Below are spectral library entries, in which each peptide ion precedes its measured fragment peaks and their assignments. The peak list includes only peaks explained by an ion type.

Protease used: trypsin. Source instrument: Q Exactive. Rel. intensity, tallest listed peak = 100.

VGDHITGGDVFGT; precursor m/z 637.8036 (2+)
• add_peak(120.067, 13) [y1]
• add_peak(120.081, 100) [F immonium]
• add_peak(129.102, 37) [a2]
• add_peak(159.077, 74) [y2-H2O]
• add_peak(177.087, 13) [y2]
• add_peak(177.103, 4) [int FG-CO]
• add_peak(197.129, 4) [int IT-H2O]
• add_peak(205.098, 9) [int FG]
• add_peak(215.139, 5) [int IT]
• add_peak(223.155, 5) [int HI-CO]
• add_peak(251.150, 7) [int HI]
• add_peak(253.093, 4) [int DH]
• add_peak(306.145, 30) [y3-H2O]
• add_peak(310.113, 5) [int GDH]
• add_peak(331.125, 4) [int TGGD]
• add_peak(381.188, 13) [a4]
• add_peak(409.182, 22) [b4]
• add_peak(423.196, 4) [int GDHI]
• add_peak(426.695, 4) [b9 2+]
• add_peak(494.273, 22) [a5]
• add_peak(522.268, 31) [b5]
• add_peak(605.304, 4) [b6-H2O]
• add_peak(623.314, 10) [b6]
• add_peak(680.336, 4) [b7]
• add_peak(737.355, 4) [b8]
• add_peak(834.370, 5) [b9-H2O]
• add_peak(852.384, 56) [b9]
• add_peak(923.459, 9) [a10]
• add_peak(951.454, 20) [b10]
Reliability: near certain